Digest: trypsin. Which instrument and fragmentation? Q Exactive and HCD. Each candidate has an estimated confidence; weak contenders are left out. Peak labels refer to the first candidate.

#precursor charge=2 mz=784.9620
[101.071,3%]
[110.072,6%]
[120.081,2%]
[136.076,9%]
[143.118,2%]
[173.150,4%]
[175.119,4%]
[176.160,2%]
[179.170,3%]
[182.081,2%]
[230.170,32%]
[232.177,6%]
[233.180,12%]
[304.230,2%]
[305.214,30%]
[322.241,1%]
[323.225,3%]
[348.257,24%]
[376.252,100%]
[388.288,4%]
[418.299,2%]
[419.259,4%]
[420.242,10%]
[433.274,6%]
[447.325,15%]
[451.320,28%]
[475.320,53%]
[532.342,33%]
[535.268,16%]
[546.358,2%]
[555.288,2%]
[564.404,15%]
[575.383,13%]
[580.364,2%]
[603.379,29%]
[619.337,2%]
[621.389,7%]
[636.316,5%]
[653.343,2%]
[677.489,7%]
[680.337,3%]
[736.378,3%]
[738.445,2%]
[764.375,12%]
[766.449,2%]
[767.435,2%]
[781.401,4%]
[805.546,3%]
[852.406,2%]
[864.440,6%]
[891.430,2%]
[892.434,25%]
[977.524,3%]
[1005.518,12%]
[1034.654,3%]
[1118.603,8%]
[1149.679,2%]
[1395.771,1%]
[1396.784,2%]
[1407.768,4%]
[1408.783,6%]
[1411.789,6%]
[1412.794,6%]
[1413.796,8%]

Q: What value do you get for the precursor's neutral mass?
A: Taking the proton mass 1.00728 off the m/z and then multiplying by 2 gives 1567.909 Da.

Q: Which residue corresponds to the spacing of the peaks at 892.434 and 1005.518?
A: Measured gap 113.084 versus residue mass 113.084: a match to leucine or isoleucine (L/I).

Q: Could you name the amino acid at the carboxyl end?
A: Lysine, symbol K.

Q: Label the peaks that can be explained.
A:
| m/z | ion |
|---|---|
| 451.320 | y1 +K[TMTpro] |
| 564.404 | y2 +L |
| 677.489 | y3 +I |
| 805.546 | y4 +Q |
| 1034.654 | y6 +TQ |
| 1149.679 | y7 +D |
| 420.242 | b1 +[TMTpro]-D |
| 535.268 | b2 +D |
| 636.316 | b3 +T |
| 764.375 | b4 +Q |
| 892.434 | b5 +Q |
| 1005.518 | b6 +I |
| 1118.603 | b7 +L |
| 736.378 | a4 |
| 864.440 | a5 |
| 977.524 | a6 |
| 101.071 | imm(Q) |
| 305.214 | tag ion |

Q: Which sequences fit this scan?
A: [TMTpro]-DDTQQILK[TMTpro]
Match confidence: near certain
Lower-ranked matches: none